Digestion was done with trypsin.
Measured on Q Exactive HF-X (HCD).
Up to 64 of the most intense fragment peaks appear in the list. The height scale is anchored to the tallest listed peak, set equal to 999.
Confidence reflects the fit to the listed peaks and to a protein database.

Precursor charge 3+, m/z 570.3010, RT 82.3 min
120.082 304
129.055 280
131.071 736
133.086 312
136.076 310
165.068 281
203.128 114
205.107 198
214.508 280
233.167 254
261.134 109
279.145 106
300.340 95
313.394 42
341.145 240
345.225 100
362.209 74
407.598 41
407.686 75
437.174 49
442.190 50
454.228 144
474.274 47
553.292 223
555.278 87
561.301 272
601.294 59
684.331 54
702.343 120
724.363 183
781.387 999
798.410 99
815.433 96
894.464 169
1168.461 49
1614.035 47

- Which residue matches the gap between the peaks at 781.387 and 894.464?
  The gap comes to 113.077. The residue that fits is leucine or isoleucine (L/I), residue mass 113.084.

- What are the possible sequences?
  1. FITPENLIGYSEIGR	confident

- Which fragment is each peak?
  120.082 (Imm-F); 136.076 (Imm-Y); 233.167 (a2); 341.145 (internal-PEN); 345.225 (y3); 362.209 (b3); 454.228 (internal-PENL); 474.274 (y4); 561.301 (y5); 684.331 (b6-H2O); 702.343 (b6); 724.363 (y6); 781.387 (y7); 798.410 (b7-NH3); 815.433 (b7); 894.464 (y8)

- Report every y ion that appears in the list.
  y3, y4, y5, y6, y7 and y8.

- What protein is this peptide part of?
  Vesicle-fusing ATPase (PF3D7_0303000, O77313), residues 599 to 613.

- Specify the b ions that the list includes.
  b3, b6 and b7.